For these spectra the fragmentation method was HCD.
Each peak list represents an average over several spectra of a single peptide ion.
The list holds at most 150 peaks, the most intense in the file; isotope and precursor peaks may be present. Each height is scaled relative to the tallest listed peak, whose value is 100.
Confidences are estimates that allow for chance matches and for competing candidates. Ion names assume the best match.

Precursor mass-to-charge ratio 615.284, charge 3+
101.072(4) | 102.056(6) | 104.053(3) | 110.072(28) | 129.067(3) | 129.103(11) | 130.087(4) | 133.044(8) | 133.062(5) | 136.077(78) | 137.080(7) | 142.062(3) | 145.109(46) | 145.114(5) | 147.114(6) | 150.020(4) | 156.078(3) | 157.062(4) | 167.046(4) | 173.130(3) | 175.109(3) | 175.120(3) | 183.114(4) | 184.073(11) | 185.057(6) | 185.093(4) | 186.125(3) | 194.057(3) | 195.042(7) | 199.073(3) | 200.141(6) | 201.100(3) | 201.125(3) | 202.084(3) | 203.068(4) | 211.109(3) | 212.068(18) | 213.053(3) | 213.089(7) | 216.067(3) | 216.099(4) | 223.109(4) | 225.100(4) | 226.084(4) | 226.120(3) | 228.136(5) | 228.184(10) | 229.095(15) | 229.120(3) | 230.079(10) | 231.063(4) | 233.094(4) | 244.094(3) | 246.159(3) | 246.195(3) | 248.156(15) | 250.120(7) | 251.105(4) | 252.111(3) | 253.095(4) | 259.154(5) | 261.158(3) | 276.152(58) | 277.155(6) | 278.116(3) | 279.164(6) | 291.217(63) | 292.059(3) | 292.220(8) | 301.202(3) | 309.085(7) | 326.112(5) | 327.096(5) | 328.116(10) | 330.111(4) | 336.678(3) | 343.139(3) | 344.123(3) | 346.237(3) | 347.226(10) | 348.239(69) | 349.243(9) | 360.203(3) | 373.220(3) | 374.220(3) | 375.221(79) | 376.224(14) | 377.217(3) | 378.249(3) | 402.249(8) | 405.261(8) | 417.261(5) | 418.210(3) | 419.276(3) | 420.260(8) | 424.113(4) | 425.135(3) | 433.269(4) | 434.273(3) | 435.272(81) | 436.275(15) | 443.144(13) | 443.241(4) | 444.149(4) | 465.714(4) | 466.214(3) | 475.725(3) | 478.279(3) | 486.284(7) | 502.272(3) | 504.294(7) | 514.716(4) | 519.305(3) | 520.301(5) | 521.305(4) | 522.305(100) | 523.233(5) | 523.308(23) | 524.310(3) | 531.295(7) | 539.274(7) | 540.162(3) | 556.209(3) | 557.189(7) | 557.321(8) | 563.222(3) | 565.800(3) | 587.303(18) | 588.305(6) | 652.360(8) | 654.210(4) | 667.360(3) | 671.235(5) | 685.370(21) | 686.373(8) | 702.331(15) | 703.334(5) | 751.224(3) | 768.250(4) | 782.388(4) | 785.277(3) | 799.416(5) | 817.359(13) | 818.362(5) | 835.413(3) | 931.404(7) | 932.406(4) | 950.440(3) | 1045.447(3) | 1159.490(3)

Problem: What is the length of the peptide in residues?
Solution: 14 residues in total.

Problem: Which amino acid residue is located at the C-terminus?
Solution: Lysine [K].

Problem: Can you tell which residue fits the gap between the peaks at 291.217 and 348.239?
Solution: Peak-to-peak difference 57.022; matches glycine (G), residue mass 57.021.

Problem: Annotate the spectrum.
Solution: 104.05: imm. M, 136.08: imm. Y, 137.08: imm. Y isotope, 145.11: intact tag, 185.09: int. PD-CO, 201.10: int. NN-CO, 202.08: int. DN-CO, 203.07: int. DD-CO, 213.09: int. PD, 223.11: int. YS-CO, 229.10: int. NN, 230.08: int. DN, 231.06: int. DD, 233.09: int. YS-H2O, 248.16: a1, 250.12: int. NY-CO, 251.11: int. YS, 276.15: b1, 277.16: b1 isotope, 278.12: int. NY, 291.22: y1, 292.22: y1 isotope, 328.12: int. PDD, 343.14: int. NNN, 344.12: int. DNN, 347.23: a2, 348.24: y2, 349.24: y2 isotope, 375.22: b2, 376.22: b2 isotope, 417.26: y3-H2O, 435.27: y3, 436.28: y3 isotope, 443.14: int. PDDD, 444.15: int. PDDD isotope, 504.29: y4-H2O, 522.31: y4, 523.31: y4 isotope, 524.31: y4 2nd isotope, 557.19: int. PDDDN, 587.30: b4, 588.31: b4 isotope, 667.36: y5-H2O, 671.24: int. PDDDNN, 685.37: y5, 686.37: y5 isotope, 702.33: b5, 703.33: b5 isotope, 782.39: y6-NH3, 799.42: y6, 817.36: b6, 818.36: b6 isotope, 931.40: b7, 932.41: b7 isotope, 1045.45: b8, 1159.49: b9

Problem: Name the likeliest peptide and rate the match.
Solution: (+144.10)-MVPDDDNNNYSSGK(+144.10), probability 99%

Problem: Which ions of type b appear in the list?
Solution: b1, b2, b4, b5, b6, b7, b8 and b9.

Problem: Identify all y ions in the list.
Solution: y1, y2, y3, y4, y5 and y6.

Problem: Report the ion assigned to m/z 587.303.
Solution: The annotation at m/z 587.303 is b4, which stands for the first 4 residues (MVPD), charge 1+.